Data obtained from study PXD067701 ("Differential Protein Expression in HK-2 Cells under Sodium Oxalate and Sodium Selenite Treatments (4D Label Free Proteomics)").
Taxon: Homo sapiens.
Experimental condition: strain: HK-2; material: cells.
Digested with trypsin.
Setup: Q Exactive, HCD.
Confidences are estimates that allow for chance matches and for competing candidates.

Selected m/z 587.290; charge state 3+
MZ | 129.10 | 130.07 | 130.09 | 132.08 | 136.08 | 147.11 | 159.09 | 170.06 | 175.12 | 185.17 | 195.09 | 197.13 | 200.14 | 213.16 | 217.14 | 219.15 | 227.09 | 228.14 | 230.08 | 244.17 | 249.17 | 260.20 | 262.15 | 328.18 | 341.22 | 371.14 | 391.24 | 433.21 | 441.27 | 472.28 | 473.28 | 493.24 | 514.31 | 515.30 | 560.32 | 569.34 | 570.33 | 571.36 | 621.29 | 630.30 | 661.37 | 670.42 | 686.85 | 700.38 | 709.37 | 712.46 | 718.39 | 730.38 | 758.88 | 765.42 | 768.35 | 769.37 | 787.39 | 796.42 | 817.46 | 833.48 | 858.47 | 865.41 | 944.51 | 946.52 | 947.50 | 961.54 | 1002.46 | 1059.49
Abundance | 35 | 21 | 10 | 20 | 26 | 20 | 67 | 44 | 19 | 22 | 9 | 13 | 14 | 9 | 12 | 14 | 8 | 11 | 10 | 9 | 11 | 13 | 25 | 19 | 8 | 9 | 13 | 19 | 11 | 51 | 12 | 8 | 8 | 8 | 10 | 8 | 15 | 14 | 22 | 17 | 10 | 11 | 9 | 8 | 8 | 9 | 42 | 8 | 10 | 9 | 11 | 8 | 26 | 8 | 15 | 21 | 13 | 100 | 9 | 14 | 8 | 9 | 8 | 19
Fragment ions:
175.12	y1
621.29	y6
768.35	y7
865.41	y8
433.21	y8^2
1002.46	y9
1059.49	y10
630.30	y12^2
686.85	y13^2
730.38	y14^2
758.88	y15^2
787.39	y16^2
159.09	immonium W
Candidate peptides:
1. WGGSLSLGHPFGATGC[Carbamidomethyl]R - near certain, 99%
Chemical formula: C77H114N24O22S | Intensity explained: 31% | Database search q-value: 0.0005 | From protein: Trifunctional enzyme subunit beta, mitochondrial (HADHB, P55084) | Location: 420-436 | Organism: Homo sapiens | Observed mass: 1758.848 Da | Order taken from the database: S6-L7, G12-C16